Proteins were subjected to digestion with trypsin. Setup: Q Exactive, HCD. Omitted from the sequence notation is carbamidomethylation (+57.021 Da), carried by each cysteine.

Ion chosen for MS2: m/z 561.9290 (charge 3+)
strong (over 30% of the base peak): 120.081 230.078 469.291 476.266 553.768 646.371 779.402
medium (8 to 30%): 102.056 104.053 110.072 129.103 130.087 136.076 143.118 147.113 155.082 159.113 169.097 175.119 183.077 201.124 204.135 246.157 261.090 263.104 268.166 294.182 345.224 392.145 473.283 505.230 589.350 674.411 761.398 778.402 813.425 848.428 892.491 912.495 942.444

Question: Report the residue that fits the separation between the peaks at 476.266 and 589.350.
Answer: That is a gap of 113.084, so it matches leucine or isoleucine (L/I) (residue mass 113.084).

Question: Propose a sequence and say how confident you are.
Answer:
1. FDEIMEASDGIMVAR (99%)

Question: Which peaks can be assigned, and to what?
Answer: 175.119 (y1) | 246.157 (y2) | 345.224 (y3) | 476.266 (y4) | 589.350 (y5) | 646.371 (y6) | 761.398 (y7) | 848.428 (y8) | 263.104 (b2) | 392.145 (b3) | 505.230 (b4) | 102.056 (immonium E) | 104.053 (immonium M) | 120.081 (immonium F)

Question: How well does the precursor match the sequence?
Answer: From the calculated m/z, 561.9287, an error of +0.5 ppm follows.

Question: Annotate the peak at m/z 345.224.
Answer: m/z 345.224, ion y3, the last 3 residues (VAR), charge 1+.

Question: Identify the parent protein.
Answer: Pyruvate kinase PKM (PKM, P00548, Gallus gallus), residues 279 to 293 (other genes whose proteins hold it: 2).